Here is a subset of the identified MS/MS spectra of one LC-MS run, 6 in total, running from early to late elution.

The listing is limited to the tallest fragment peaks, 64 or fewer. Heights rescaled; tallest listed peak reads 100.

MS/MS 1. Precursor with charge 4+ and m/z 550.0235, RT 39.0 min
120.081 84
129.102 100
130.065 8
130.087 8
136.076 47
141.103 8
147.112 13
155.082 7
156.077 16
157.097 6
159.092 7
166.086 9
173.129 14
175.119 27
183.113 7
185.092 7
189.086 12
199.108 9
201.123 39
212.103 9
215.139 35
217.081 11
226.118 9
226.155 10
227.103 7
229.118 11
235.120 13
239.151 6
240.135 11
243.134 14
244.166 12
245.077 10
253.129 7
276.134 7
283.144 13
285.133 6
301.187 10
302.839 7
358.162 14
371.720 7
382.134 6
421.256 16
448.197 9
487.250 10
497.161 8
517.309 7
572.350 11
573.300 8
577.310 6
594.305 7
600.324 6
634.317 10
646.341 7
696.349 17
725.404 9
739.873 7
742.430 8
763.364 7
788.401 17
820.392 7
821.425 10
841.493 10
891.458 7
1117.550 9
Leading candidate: LEDLSPSTHNM(ox)DVPNVTRR (fairly high, 90%)
Modified residues: oxidation on M11; Precursor error: +2.5 ppm; Explained intensity: 19%; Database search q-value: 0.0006
Peaks accounted for: y1 175.12 | a2 215.14 | b2 243.13 | b3 358.16 | y6++ 371.72 | y7++ 421.26 | y6-NH3 725.40 | y6 742.43 | y13-NH3++ 763.36 | y14-CH4SO++ 788.40 | y14++ 820.39 | y7 841.49

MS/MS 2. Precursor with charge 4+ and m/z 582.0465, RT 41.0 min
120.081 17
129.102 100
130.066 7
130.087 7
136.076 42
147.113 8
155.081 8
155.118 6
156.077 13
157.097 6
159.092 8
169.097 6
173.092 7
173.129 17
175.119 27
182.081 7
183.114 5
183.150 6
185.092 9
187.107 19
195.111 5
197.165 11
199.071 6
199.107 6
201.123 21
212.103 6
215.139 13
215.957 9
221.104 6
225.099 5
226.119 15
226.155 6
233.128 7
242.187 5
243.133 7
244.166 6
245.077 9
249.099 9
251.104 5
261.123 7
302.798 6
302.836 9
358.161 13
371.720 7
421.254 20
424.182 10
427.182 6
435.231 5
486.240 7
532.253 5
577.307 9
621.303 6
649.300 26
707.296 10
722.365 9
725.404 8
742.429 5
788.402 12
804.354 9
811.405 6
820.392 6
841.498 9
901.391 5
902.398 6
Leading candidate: KLEDLSPSTHNM(ox)DVPNVTRR (fairly high, 90%)
Modified residues: oxidation on M12; Precursor error: +1.1 ppm; Explained intensity: 15%; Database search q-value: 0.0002
Peaks accounted for: y1 175.12 | b2 242.19 | y6++ 371.72 | y7++ 421.25 | y6-NH3 725.40 | y6 742.43 | y14-CH4SO++ 788.40 | y14-H2O++ 811.41 | y14++ 820.39 | y7 841.50

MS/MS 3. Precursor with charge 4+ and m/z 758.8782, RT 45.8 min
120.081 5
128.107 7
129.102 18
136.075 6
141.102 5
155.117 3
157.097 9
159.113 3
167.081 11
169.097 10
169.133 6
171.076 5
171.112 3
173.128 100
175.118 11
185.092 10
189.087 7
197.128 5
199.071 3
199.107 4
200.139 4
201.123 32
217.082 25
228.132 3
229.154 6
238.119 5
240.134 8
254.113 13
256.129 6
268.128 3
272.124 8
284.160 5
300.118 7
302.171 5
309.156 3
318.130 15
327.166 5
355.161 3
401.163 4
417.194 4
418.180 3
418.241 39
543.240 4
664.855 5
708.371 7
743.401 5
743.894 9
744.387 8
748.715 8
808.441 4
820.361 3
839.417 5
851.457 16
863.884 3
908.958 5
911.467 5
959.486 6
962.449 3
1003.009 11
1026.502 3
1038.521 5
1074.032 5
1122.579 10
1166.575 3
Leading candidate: TVTDTPSSPAASTDSKASPFGGARPIDTAAR (high, 99%)
Modified residues: none; Precursor error: -0.3 ppm; Explained intensity: 81%; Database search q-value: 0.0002
Peaks accounted for: imm(F) 120.08 | internal-PA-CO 141.10 | internal-PS-CO 157.10 | internal-PS-H2O 167.08 | internal-PA 169.10 | internal-ST-H2O 171.08 | internal-TP-CO 171.11 | a2 173.13 | y1 175.12 | internal-PS 185.09 | internal-ST 189.09 | internal-TD-H2O 199.07 | internal-TP 199.11 | internal-KA 200.14 | b2 201.12 | internal-TD 217.08 | internal-SPA-H2O 238.12 | internal-PAA 240.13 | internal-PSS-H2O 254.11 | internal-SPA 256.13 | internal-PSS 272.12 | b3-H2O 284.16 | internal-TDT-H2O 300.12 | b3 302.17 | internal-TDT 318.13 | internal-SPAA 327.17 | internal-DTPS 401.16 | b4 417.19 | y4 418.24 | internal-PAASTD 543.24 | y13++ 664.86 | y14++ 708.37 | y7 743.40 | y15++ 743.89 | y23+++ 748.72 | y17++ 851.46 | y18++ 908.96 | y19++ 959.49 | y20++ 1003.01 | y21++ 1038.52 | y22++ 1074.03 | y23++ 1122.58

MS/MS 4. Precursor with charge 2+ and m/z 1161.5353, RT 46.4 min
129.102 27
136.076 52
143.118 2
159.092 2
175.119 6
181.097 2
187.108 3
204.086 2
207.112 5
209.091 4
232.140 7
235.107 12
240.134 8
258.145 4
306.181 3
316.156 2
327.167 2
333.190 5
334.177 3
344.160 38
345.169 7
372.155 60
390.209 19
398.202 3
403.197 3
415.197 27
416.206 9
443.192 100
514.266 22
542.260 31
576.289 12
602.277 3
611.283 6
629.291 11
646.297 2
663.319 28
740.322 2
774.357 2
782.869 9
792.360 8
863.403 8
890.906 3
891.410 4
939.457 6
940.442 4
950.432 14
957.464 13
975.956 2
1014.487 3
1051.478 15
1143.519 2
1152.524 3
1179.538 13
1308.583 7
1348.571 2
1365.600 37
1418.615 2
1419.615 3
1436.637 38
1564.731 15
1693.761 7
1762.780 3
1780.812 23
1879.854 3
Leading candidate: (pyro)-QPYAVSEKAGEQTSAESWGTGR (high, 99%)
Modified residues: cyclisation to pyroglutamate on the N-terminus; Precursor error: +0.0 ppm; Explained intensity: 92%; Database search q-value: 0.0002
Peaks accounted for: imm(Y) 136.08 | imm(W) 159.09 | y1 175.12 | a2 181.10 | internal-VS 187.11 | internal-YA-CO 207.11 | b2 209.09 | y2 232.14 | internal-YA 235.11 | internal-EK-H2O 240.13 | internal-EK 258.15 | y3 333.19 | internal-YAV 334.18 | a3 344.16 | b3 372.16 | y4 390.21 | a4 415.20 | b4 443.19 | a5 514.27 | b5 542.26 | y5 576.29 | b6-H2O 611.28 | b6 629.29 | y6-NH3 646.30 | y6 663.32 | b7-H2O 740.32 | y7-H2O 774.36 | y15++ 782.87 | y7 792.36 | y8 863.40 | y17++ 890.91 | y17++ 13C 891.41 | b9-H2O 939.46 | y18++ 940.44 | y9 950.43 | b9 957.46 | y19++ 975.96 | b10 1014.49 | y10 1051.48 | b11 1143.52 | precursor-H2O++ 1152.52 | y11 1179.54 | y12 1308.58 | y13-NH3 1348.57 | y13 1365.60 | y14-H2O 1418.62 | y14-NH3 1419.62 | y14 1436.64 | y15 1564.73 | y16 1693.76 | y17-H2O 1762.78 | y17 1780.81

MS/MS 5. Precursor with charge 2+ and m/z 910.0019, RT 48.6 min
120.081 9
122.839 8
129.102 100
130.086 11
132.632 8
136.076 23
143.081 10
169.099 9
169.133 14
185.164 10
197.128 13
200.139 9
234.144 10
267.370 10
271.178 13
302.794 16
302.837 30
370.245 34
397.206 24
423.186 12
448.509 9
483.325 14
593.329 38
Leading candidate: AAKVLEQLSGQTPVYSK (fairly high, 90%)
Modified residues: none; Precursor error: +0.3 ppm; Explained intensity: 72%; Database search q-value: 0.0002
Peaks accounted for: y1-H2O 129.10 | y1-NH3 130.09 | imm(Y) 136.08 | b2 143.08 | internal-PV-CO 169.13 | internal-PV 197.13 | internal-AK 200.14 | y2 234.14 | b3 271.18 | b4 370.25 | y3 397.21 | b5 483.33 | y5 593.33

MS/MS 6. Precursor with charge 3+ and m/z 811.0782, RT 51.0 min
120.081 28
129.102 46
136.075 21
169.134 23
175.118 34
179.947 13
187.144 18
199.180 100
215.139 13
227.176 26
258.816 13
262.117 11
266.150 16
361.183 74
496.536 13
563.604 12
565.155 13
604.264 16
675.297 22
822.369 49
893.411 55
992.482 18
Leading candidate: IIENAEGARTTPSVVAFAQDGER (fairly high, 90%)
Modified residues: none; Precursor error: -0.5 ppm; Explained intensity: 67%; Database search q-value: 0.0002
Peaks accounted for: imm(F) 120.08 | y1 175.12 | a2 199.18 | b2 227.18 | y3 361.18 | y5 604.26 | y6 675.30 | y7 822.37 | y8 893.41 | y9 992.48

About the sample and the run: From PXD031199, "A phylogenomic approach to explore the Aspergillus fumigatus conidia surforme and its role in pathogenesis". Trypsin shaving of the conidial surface of four Aspergillus species (A. fumigatus, A. fischeri, A. oerlinghausenensis, A. lentulus) in resting and swollen (4 h germinated) conidia. The aim is to find surface proteins unique to A. fumigatus. Three biological replicates per species. Sample conditions: material: conidial surface peptides (trypsin shaving); medium: potato dextrose agar. Proteins were proteolysed with trypsin. Instrument for these spectra: Q Exactive HF.